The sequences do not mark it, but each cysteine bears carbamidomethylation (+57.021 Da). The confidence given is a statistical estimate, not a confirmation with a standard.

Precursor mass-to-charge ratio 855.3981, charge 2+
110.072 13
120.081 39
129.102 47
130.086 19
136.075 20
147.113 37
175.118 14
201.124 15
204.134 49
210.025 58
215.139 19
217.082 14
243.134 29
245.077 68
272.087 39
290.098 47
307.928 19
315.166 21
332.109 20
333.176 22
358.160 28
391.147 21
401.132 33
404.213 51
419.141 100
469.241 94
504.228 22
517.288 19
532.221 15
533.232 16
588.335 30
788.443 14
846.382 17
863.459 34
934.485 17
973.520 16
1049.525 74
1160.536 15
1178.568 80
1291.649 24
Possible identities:
#1 SSDEIEN[Deamidated]AFQALAEGK: very high
Modifications: deamidation on N7
Chemical formula: C72H112N18O30
Precursor mass error: +1.4 ppm
Bonds covered: 10 of 15
Protein's organism: Homo sapiens
Observed mass: 1708.782 Da
Residues whose order the peaks leave open: S1-D3, N7-A8, F9-Q10, A11-L12
Ions assigned:
mz,ion
147.113,y1 +K
204.134,y2 +G
333.176,y3 +E
404.213,y4 +A
588.335,y6 +AL
863.459,y8 +FQ
1049.525,y10 +N[Deamidated]A
1178.568,y11 +E
1291.649,y12 +I
290.098,b3 +SSD
419.141,b4 +E
532.221,b5 +I
129.102,y1-H2O
130.086,y1-NH3
315.166,y3-H2O
272.087,b3-H2O
401.132,b4-H2O
391.147,a4
504.228,a5
215.139,internal EI-CO
217.082,internal DE-CO
243.134,internal EI
245.077,internal DE
332.109,internal SDE
358.160,internal DEI
120.081,Imm-F

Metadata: Source species: Homo sapiens. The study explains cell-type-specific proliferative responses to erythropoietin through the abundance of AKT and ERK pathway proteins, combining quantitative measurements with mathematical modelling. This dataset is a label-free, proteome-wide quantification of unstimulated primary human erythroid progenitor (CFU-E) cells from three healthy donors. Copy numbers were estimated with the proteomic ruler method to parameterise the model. Conditions of this sample: strain: primary erythroid progenitor (CFU-E) cells; material: whole cell lysate; clinical group: healthy donor; treatment: unstimulated, growth factor deprived; method: label-free LC-MS/MS, Q Exactive. Digestion was done with trypsin. Precursor fragmentation: HCD.